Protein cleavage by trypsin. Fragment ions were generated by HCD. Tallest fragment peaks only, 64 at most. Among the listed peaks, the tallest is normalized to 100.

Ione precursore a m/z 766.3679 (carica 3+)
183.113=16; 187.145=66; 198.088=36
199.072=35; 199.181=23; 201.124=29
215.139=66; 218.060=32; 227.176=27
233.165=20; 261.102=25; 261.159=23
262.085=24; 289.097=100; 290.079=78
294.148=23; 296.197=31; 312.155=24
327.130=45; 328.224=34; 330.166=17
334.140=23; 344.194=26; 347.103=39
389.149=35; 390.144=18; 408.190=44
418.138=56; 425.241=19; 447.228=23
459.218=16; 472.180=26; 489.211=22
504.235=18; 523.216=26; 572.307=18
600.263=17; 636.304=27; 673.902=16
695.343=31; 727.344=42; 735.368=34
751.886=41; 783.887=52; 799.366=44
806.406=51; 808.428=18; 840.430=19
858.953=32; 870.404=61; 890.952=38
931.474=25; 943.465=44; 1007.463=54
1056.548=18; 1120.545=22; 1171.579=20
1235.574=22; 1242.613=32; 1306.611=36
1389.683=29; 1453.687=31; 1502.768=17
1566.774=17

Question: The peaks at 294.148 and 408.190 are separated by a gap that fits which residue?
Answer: Peak-to-peak difference 114.042; matches asparagine (N), residue mass 114.043.

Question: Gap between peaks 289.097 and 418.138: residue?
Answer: A difference of 129.041 is observed; it matches glutamate (E), residue mass 129.043.

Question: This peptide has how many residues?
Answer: It has 20 residues.

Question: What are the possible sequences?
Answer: AGC[+57.0215]EVTILFADLHAYLDNM[+15.9949]K [99%]

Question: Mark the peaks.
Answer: 261.102 a3+, 289.097 b3+, 294.148 y2+, 312.155 internal-EVT-H2O, 328.224 internal-TIL, 330.166 internal-EVT, 334.140 internal-FAD, 344.194 y3-CH4SO+, 347.103 internal-GC[+57.0215]E, 389.149 internal-C[+57.0215]EV, 390.144 a4+, 408.190 y3+, 418.138 b4+, 447.228 internal-LFAD, 459.218 y4-CH4SO+, 504.235 y8++, 523.216 y4+, 572.307 y5-CH4SO+, 636.304 y5+, 695.343 y12-CH4SO++, 727.344 y12++, 735.368 y6-CH4SO+, 751.886 y13-CH4SO++, 783.887 y13++, 799.366 y6+, 806.406 y7-CH4SO+, 808.428 y14-CH4SO++, 840.430 y14++, 858.953 y15-CH4SO++, 870.404 y7+, 890.952 y15++, 931.474 y16-H2O++, 943.465 y8-CH4SO+, 1007.463 y8+, 1056.548 y9-CH4SO+, 1120.545 y9+, 1171.579 y10-CH4SO+, 1235.574 y10+, 1242.613 y11-CH4SO+, 1306.611 y11+, 1389.683 y12-CH4SO+, 1453.687 y12+, 1502.768 y13-CH4SO+, 1566.774 y13+